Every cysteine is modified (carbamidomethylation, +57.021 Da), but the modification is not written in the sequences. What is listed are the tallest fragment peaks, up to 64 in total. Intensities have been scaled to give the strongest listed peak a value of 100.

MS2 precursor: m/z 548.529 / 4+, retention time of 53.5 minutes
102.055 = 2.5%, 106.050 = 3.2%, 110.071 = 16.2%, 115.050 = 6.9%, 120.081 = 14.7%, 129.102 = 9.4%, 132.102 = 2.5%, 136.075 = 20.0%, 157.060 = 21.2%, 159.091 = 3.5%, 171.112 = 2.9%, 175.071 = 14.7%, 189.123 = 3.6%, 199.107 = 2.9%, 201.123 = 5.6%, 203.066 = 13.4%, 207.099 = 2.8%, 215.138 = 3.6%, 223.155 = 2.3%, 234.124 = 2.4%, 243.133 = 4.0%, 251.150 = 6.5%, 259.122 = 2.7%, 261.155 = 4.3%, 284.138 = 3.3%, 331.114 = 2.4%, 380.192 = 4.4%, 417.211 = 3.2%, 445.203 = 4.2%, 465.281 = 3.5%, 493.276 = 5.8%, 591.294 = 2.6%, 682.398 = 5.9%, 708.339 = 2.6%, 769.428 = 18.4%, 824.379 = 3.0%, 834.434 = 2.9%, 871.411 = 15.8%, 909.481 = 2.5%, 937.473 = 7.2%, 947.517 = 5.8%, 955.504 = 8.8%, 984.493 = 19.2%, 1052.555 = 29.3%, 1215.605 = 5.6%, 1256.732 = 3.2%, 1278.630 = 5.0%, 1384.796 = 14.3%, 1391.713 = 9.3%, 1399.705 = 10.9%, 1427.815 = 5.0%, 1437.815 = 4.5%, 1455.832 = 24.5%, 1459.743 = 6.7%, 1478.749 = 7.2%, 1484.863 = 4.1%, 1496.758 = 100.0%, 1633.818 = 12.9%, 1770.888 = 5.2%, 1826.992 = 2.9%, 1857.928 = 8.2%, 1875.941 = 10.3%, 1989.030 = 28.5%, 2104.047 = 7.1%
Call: SDLELHPPSYPWSHRGLLS (high, 99%)
Molecular formula: C100H147N27O29
Taxon: Mus musculus
Annotation: 102.055 (E immonium); 106.050 (y1); 110.071 (H immonium); 136.075 (Y immonium); 159.091 (W immonium); 171.112 (int. GL); 175.071 (a2); 201.123 (y2-H2O); 203.066 (b2); 215.138 (int. LE-CO); 223.155 (int. LH-CO); 243.133 (int. LE); 251.150 (int. LH); 284.138 (int. PW); 380.192 (int. ELH); 445.203 (int. PPSY); 493.276 (int. LELH); 682.398 (y6); 769.428 (y7); 955.504 (y8); 1052.555 (y9); 1399.705 (y12); 1478.749 (y13-H2O); 1496.758 (y13); 1633.818 (y14); 1857.928 (y16-H2O); 1875.941 (y16); 1989.030 (y17); 2104.047 (y18)

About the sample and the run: The sample material stems from Mus musculus. The experiment did not involve protease digestion of the sample. Measured on Q Exactive.